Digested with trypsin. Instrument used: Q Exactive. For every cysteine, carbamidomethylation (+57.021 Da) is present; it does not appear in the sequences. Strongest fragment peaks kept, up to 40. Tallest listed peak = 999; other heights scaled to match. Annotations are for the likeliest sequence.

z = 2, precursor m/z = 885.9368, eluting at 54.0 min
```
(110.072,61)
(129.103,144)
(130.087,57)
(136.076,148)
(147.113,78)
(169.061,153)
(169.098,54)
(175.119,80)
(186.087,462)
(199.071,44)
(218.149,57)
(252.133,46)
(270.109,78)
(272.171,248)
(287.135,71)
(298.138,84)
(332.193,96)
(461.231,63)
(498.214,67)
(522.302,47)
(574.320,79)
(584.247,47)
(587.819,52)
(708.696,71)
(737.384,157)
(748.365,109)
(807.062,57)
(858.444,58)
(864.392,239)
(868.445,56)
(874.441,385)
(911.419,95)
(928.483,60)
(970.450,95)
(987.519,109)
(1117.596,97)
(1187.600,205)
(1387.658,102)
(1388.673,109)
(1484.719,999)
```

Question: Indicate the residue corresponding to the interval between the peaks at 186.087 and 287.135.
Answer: Taking the difference yields 101.048, in agreement with threonine (T), residue mass 101.048.

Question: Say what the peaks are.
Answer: 147.113 = y1+; 218.149 = y2+; 332.193 = y3+; 461.231 = y4+; 574.320 = y5+; 737.384 = y6+; 874.441 = y7+; 987.519 = y8+; 1187.600 = y10+; 1484.719 = y13+; 186.087 = b2+; 287.135 = b3+; 129.103 = y1-H2O+; 130.087 = y1-NH3+; 169.061 = b2-NH3+; 270.109 = b3-NH3+; 169.098 = int(PA); 298.138 = int(PAE); 110.072 = immonium H; 136.076 = immonium Y

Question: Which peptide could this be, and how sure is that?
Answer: {"GQTPAEAELHYLENAK": "secure, 99%"}

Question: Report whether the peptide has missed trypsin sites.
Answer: No site was missed.

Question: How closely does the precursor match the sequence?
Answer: The m/z should be 885.9365 in theory, so the error is +0.3 ppm.

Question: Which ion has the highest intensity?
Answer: The signal at m/z 1484.719 is annotated y13+: the last 13 residues (PAEAELHYLENAK), charge 1+.